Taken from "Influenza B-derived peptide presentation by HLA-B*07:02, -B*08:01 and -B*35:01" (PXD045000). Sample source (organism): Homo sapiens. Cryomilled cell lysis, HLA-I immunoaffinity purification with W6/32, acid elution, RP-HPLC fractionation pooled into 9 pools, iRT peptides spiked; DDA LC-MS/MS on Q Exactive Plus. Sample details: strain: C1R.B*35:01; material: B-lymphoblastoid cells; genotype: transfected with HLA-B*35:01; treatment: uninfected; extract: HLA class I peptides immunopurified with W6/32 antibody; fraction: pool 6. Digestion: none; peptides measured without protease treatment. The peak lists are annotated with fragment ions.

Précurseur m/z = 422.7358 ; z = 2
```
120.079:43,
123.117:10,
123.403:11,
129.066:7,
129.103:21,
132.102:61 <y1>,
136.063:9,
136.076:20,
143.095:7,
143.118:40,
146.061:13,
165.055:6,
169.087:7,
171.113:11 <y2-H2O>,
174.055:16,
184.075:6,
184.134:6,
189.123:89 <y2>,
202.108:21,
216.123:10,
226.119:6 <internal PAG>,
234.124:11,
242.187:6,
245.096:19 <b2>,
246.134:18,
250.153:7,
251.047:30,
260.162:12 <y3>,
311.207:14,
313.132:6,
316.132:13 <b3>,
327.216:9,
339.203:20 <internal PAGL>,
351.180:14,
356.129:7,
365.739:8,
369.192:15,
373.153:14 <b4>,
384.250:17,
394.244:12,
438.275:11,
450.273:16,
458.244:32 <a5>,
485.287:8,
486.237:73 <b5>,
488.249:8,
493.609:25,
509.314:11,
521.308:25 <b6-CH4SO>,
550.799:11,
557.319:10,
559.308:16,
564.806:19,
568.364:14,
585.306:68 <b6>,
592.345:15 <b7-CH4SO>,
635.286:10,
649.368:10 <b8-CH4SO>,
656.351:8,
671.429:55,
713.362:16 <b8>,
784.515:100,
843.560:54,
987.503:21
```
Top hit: M[+15.9949]PAGLVAGL
Certainty: 99%
Mods: oxidation on M1
Formula: C37H65N9O11S
Mass error: +5.5 ppm
Matched intensity: 37%
Protein: Transmembrane protein 14A (TMEM14A, Q9Y6G1)
Taxon: Homo sapiens
Precursor neutral mass: 843.457 Da
Stretches of unproven order: M1-P2